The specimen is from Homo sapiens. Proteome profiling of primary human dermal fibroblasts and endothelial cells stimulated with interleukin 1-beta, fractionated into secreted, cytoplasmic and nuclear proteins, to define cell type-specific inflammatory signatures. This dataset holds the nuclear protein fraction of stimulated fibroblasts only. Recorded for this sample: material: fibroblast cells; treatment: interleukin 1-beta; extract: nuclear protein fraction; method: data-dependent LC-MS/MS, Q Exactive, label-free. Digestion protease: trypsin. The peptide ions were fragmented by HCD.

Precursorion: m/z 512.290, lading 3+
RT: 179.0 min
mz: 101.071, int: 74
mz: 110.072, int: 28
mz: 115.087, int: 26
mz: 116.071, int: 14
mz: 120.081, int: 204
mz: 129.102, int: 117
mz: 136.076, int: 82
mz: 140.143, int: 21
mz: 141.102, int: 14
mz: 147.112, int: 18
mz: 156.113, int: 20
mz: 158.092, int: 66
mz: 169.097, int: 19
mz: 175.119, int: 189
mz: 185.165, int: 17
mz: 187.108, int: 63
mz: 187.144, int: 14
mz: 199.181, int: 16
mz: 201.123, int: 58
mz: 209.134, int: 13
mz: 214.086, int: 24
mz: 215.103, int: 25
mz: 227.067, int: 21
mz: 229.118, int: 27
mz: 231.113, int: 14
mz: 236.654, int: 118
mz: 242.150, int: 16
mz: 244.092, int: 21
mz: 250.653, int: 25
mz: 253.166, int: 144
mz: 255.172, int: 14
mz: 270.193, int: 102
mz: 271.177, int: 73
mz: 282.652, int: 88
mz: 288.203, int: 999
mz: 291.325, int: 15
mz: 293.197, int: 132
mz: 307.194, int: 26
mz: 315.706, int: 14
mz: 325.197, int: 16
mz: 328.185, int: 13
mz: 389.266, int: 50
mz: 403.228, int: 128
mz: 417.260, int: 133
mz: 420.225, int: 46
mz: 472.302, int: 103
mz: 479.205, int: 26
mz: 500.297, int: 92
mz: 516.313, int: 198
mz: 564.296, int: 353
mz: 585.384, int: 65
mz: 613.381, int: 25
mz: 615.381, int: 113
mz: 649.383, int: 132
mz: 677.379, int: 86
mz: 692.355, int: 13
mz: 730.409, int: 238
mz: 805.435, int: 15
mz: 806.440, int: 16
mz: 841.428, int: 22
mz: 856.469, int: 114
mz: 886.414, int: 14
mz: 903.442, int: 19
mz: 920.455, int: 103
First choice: IRFM[Oxidation]LQDVLDLR
Assignment confidence: 0.65
Could also be: IRFM[Oxidation]LQDVIDLR (prob. 0.25)
What each peak is for the leading candidate: {"y(1)": 175.119, "y(2)": 288.203, "y(3)": 403.228, "y(4)": 516.313, "y(5)": 615.381, "y(6)": 730.409, "b(2)": 270.193, "b(3)": 417.260, "b(3) 2+": 209.134, "b(4)": 564.296, "b(4) 2+": 282.652, "b(5)": 677.379, "b(6)": 805.435, "y(1)-NH3": 158.092, "y(2)-NH3": 271.177, "b(2)-NH3": 253.166, "b(4)-CH4SO": 500.297, "b(5)-CH4SO": 613.381, "b(7)-CH4SO": 856.469, "b(7)-NH3": 903.442, "a(3)": 389.266, "a(5)": 649.383, "internal DV-CO": 187.108, "internal LD-CO": 201.123, "internal DV": 215.103, "internal LD": 229.118, "internal LQ": 242.150, "internal QD": 244.092, "internal DVL": 328.185, "Q immonium": 101.071, "F immonium": 120.081, "b(6) iso1": 806.440}